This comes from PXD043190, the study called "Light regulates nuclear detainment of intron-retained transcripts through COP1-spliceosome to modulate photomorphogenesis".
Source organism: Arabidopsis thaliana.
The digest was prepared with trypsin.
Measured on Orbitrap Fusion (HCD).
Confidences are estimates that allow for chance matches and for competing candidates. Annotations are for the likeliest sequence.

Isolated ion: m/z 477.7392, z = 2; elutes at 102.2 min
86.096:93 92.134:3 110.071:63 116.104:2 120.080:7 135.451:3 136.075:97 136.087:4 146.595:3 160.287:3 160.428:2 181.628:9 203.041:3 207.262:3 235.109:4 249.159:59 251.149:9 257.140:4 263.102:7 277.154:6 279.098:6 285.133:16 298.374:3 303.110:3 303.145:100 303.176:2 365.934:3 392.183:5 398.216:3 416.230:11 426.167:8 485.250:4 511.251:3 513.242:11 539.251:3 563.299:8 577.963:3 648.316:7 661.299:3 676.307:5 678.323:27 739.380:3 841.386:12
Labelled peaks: [(303.145, "y2+"), (416.230, "y3+"), (563.299, "y4+"), (678.323, "y5+"), (841.386, "y6+"), (277.154, "b2+"), (392.183, "b3+"), (539.251, "b4+"), (285.133, "y2-H2O+"), (398.216, "y3-H2O+"), (249.159, "a2+"), (511.251, "a4+"), (235.109, "DF-CO internal"), (251.149, "IH internal"), (263.102, "DF internal"), (279.098, "YD internal"), (426.167, "YDF internal"), (513.242, "DFIH internal"), (86.096, "immonium L/I"), (110.071, "immonium H"), (120.080, "immonium F"), (136.075, "immonium Y")]
Proposed peptides: {"LYDFIHF": "firm"}
Calculated mass: 953.4647 Da; Error: -0.9 ppm; Precursor neutral mass: 953.464 Da